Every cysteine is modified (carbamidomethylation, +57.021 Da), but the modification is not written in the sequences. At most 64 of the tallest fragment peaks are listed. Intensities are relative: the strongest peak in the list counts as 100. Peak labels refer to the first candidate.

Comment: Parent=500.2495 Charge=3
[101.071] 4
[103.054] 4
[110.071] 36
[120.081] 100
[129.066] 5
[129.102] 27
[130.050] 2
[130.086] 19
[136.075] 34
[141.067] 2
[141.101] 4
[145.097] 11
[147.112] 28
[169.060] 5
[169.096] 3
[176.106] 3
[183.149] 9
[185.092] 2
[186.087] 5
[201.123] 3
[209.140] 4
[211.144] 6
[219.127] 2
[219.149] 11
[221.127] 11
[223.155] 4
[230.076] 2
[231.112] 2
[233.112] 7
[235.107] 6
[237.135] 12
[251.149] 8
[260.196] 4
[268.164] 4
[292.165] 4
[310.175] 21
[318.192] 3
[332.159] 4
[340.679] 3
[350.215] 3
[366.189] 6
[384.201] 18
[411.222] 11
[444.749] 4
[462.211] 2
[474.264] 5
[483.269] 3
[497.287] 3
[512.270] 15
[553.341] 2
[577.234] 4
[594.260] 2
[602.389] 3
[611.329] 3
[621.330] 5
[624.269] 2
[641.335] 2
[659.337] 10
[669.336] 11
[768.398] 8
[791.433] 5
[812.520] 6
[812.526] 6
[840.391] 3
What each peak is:
ion	m/z
y1	147.11
y2	310.18
y3	411.22
y4	512.27
y5	659.34
b3	384.20
b4	497.29
b5	611.33
b7	840.39
y1-H2O	129.10
y1-NH3	130.09
y2-H2O	292.17
b3-H2O	366.19
a2	219.15
int(VH-CO)	209.14
int(HL-CO)	223.16
int(ND)	230.08
int(VH)	237.14
int(HL)	251.15
int(VHL)	350.22
imm H	110.07
imm F	120.08
imm Y	136.08
Top candidate: FVHLNNDFTTYK
Assignment confidence: confident
Mods: none; Elemental formula: C70H99N17O20; Monoisotopic mass: 1497.7252 Da; Intensity explained: 67%; Bonds covered: 8 of 11; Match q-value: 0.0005; Source protein: Elongator complex protein 1 (DASC09_026090, A0AAV5QKY0); Location: 677-688; Neutral mass: 1497.727 Da; Stretches of unproven order: F1-H3, N6-D7

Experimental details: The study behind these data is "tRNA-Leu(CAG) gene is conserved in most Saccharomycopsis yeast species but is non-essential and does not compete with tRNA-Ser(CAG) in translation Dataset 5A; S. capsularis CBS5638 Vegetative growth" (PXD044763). Material from Saccharomycopsis capsularis was analysed. Cells scraped from YPD agar; Preomics iST lysis, LysC/trypsin digestion, with or without iST column fractionation; C18 nanoLC (60 or 180 min gradient) on Q Exactive, data-dependent top-12 HCD. Recorded for this sample: strain: CBS5638; material: cells; time: 3 days (vegetative growth); medium: YPD agar. Proteins were digested with trypsin. Mass spectrometer: Q Exactive. The peak lists were processed by MaxQuant, which moves fragments of known charge to their 1+ m/z.